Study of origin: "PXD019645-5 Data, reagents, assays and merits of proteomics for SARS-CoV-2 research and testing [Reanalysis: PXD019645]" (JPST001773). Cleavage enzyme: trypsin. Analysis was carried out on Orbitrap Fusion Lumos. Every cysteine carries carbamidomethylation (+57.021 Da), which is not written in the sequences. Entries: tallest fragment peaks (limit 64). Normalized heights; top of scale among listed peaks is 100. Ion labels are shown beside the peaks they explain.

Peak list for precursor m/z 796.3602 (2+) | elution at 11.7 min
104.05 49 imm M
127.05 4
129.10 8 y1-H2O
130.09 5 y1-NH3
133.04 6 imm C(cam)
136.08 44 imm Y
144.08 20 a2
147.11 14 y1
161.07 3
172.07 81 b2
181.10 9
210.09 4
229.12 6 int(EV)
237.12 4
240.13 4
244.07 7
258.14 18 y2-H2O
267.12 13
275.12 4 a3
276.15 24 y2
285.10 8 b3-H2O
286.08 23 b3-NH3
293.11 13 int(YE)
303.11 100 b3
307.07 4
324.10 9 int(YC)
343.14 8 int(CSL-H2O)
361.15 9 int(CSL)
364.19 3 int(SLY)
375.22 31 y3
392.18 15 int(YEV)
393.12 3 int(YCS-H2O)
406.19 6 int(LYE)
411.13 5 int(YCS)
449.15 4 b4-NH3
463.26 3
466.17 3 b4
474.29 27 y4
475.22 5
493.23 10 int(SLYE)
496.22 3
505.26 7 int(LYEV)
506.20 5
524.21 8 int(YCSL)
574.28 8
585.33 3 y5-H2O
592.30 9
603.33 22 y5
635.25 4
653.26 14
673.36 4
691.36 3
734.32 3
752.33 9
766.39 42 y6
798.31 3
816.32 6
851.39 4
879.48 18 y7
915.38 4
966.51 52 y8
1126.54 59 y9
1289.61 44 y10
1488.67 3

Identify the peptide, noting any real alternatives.
NGMYCSLYEVVEK
Match probability: 99%
Alternatives: nothing close

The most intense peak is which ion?
m/z: 303.11 | Ion: b3 | Description: the first 3 residues (NGM), charge 1+

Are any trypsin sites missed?
No, none.

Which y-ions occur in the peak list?
y1, y2, y3, y4, y5, y6, y7, y8, y9 and y10.